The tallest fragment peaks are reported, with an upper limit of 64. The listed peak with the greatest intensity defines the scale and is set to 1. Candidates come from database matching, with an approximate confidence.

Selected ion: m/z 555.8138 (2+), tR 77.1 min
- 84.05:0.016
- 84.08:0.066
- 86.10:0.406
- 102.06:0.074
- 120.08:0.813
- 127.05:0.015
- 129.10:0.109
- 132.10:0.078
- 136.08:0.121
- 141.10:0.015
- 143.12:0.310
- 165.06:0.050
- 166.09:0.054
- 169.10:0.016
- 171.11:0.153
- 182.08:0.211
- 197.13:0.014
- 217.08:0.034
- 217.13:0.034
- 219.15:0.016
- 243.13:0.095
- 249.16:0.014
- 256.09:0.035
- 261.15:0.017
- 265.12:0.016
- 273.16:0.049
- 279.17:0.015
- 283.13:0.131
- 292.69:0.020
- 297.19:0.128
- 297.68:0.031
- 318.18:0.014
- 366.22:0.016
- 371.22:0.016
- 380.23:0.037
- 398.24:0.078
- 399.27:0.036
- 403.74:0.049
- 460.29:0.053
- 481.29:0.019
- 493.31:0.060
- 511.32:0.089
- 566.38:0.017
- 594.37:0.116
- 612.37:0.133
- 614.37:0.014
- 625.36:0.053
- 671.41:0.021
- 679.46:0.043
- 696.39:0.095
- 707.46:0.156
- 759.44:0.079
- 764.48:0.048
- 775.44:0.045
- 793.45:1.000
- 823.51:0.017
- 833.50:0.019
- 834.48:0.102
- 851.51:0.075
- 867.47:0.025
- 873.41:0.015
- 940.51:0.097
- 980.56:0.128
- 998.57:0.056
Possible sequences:
1. GIFPAKTITY (prob. 99%)
Modified residues: none | Elemental formula: C54H83N11O14 | Calculated monoisotopic mass: 1109.6121 Da | Mass error: +0.9 ppm | Source protein: Eukaryotic translation initiation factor 2A (EIF2A, Q9BY44) | Order not fixed by the main ion series: G1-I2, T7-I8
Fragment assignments: imm. K-NH3 at 84.08, imm. L/I at 86.10, imm. F at 120.08, imm. Y at 136.08, internal-PA-CO at 141.10, a2 at 143.12, internal-PA at 169.10, b2 at 171.11, y1 at 182.08, y2-H2O at 265.12, y2 at 283.13, internal-PAK at 297.19, b3 at 318.18, internal-PAKT at 398.24, internal-PAKTI at 511.32, internal-PAKTIT at 612.37, b6 at 614.37, y5 at 625.36, y6 at 696.39, y7-H2O at 775.44, y7 at 793.45, y8 at 940.51
Looks chimeric with: IPRNLIGSEL (2+), giving y1 at 132.10, y2 at 261.15, b4 at 481.29, b5 at 594.37, b6 at 707.46, b7 at 764.48, b8 at 851.51, b9 at 980.56, y9 at 998.57

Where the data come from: Sampled organism(s): Homo sapiens. Digestion: none; peptides measured without protease treatment. Acquired on Q Exactive HF.